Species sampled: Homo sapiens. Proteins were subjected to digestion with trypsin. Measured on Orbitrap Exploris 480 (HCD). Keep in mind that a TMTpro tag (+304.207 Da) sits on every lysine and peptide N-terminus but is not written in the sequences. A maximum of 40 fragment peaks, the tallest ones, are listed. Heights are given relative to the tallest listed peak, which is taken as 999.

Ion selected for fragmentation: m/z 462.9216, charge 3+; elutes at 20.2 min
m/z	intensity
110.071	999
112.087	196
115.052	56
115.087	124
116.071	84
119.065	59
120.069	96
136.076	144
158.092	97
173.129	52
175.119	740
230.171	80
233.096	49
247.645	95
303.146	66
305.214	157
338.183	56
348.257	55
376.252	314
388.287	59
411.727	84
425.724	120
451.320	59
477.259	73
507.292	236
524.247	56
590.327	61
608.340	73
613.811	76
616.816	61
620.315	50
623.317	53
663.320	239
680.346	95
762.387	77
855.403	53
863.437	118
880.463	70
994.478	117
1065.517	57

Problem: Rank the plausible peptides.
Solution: AMTVGEYRR
Probability correct: 0.99

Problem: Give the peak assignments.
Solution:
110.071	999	n/a
112.087	196	immonium R-NH3
115.052	56	n/a
115.087	124	n/a
116.071	84	n/a
119.065	59	n/a
120.069	96	n/a
136.076	144	immonium Y
158.092	97	y1-NH3+
173.129	52	n/a
175.119	740	y1+
230.171	80	n/a
233.096	49	internal-MT
247.645	95	y3++
303.146	66	n/a
305.214	157	cleaved tag
338.183	56	n/a
348.257	55	a1+
376.252	314	b1+
388.287	59	n/a
411.727	84	n/a
425.724	120	n/a
451.320	59	n/a
477.259	73	y3-NH3+
507.292	236	b2+
524.247	56	n/a
590.327	61	b3-H2O+
608.340	73	b3+
613.811	76	n/a
616.816	61	n/a
620.315	50	n/a
623.317	53	n/a
663.320	239	y5-NH3+
680.346	95	y5+
762.387	77	y6-NH3+
855.403	53	n/a
863.437	118	y7-NH3+
880.463	70	y7+
994.478	117	y8-NH3+
1065.517	57	n/a

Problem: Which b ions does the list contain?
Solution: b1, b2 and b3.

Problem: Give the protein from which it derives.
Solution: Lysine-specific demethylase 4B (KDM4B, O94953), residues 92 to 100.